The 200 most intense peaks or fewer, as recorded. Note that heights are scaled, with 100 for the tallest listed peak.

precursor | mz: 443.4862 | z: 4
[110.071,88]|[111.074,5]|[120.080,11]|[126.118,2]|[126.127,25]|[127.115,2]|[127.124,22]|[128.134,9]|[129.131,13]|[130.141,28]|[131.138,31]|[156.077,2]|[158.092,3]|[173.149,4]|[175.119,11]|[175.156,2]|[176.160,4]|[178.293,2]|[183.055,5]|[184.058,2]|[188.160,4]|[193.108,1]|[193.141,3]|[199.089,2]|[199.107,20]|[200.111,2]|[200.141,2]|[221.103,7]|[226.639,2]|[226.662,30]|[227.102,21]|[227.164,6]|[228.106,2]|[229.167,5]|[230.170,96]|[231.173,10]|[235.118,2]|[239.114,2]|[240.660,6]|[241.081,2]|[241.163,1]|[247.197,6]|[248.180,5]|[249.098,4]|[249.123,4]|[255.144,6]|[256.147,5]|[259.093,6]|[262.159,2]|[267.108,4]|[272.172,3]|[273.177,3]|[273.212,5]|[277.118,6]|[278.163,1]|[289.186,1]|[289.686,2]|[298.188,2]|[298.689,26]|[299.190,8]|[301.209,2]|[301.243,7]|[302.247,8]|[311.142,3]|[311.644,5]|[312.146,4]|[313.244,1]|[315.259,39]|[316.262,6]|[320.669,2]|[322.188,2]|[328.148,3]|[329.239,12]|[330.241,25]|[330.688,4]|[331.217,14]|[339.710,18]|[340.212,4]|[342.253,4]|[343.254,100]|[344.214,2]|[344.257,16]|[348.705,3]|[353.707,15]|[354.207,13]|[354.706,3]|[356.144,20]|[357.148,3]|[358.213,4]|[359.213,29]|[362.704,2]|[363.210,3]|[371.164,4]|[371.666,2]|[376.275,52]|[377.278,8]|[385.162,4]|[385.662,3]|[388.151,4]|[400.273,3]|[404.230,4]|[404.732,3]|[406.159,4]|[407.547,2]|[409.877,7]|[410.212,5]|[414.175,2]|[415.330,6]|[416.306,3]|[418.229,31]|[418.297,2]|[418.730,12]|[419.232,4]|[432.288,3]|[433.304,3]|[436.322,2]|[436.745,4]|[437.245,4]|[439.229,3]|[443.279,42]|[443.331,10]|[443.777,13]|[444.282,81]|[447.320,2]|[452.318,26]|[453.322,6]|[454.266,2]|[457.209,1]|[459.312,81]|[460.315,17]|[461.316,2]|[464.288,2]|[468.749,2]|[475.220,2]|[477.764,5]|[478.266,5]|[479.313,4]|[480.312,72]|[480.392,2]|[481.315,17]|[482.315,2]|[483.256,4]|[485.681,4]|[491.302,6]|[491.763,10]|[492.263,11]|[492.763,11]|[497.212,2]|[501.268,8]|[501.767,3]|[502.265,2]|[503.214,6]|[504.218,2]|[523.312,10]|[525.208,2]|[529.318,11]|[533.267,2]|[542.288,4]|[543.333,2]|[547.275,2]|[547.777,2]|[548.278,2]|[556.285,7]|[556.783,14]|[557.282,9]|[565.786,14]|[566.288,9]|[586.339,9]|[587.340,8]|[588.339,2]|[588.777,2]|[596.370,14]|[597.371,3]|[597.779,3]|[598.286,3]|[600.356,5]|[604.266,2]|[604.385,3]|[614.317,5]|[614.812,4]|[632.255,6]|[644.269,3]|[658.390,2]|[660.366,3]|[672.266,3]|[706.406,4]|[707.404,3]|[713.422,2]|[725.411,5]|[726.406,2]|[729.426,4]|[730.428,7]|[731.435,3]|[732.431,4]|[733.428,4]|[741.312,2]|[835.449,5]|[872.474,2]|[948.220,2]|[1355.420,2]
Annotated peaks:
376.28,y1
523.31,y2
262.16,y2^2+
660.37,y3
330.69,y3^2+
533.27,y6^2+
343.25,b1
480.31,b2
240.66,b2^2+
289.19,b3^2+
706.41,b4
353.71,b4^2+
835.45,b5
418.23,b5^2+
491.76,b6^2+
556.29,b7^2+
459.31,y2-CH4SO
596.37,y3-CH4SO
298.69,y3-CH4SO^2+
725.41,y4-CH4SO
501.27,y6-CH4SO^2+
588.78,y7-H2O^2+
547.28,b7-H2O^2+
315.26,a1
452.32,a2
439.23,prec-NH3^4+
356.14,int(PEE)
388.15,int(EEF-H2O)
406.16,int(EEF)
414.18,int(FEH)
503.21,int(PEEF)
632.26,int(PEEFE)
110.07,imm(H)
120.08,imm(F)
230.17,tag ion
126.12,tag reporter
126.13,tag reporter
127.12,tag reporter
128.13,tag reporter
129.13,tag reporter
130.14,tag reporter
131.14,tag reporter
111.07,imm(H) iso1
231.17,tag ion iso1
241.16,b2^2+ iso1
299.19,y3-CH4SO^2+ iso1
316.26,a1 iso1
344.26,b1 iso1
354.21,b4^2+ iso1
354.71,b4^2+ iso2
357.15,int(PEE) iso1
377.28,y1 iso1
418.73,b5^2+ iso1
419.23,b5^2+ iso2
453.32,a2 iso1
460.32,y2-CH4SO iso1
461.32,y2-CH4SO iso2
481.32,b2 iso1
482.32,b2 iso2
492.26,b6^2+ iso1
492.76,b6^2+ iso2
501.77,y6-CH4SO^2+ iso1
502.27,y6-CH4SO^2+ iso2
504.22,int(PEEF) iso1
597.37,y3-CH4SO iso1
707.40,b4 iso1
Top hit: (+229.16)-LHPEEFEHM(+15.99)K(+229.16)
Confidence in the match: 0.99
Close rivals: none
Theoretical neutral mass: 1769.9176 Da
Share of listed intensity explained: 58%
Cleavages seen: 9 of 9
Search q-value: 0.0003
Termini: one end was not made by the enzyme
Order not fixed by the main ion series: none

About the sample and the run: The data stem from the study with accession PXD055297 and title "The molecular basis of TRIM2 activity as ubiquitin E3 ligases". Organisms in this study: Homo sapiens and Mus musculus. Recorded for this sample: method: TMT isobaric labelling, high pH reversed-phase fractionation, nanoLC-MS/MS DDA; fraction: fraction 10. Proteolytic enzyme: trypsin. Fragment ions were generated by HCD.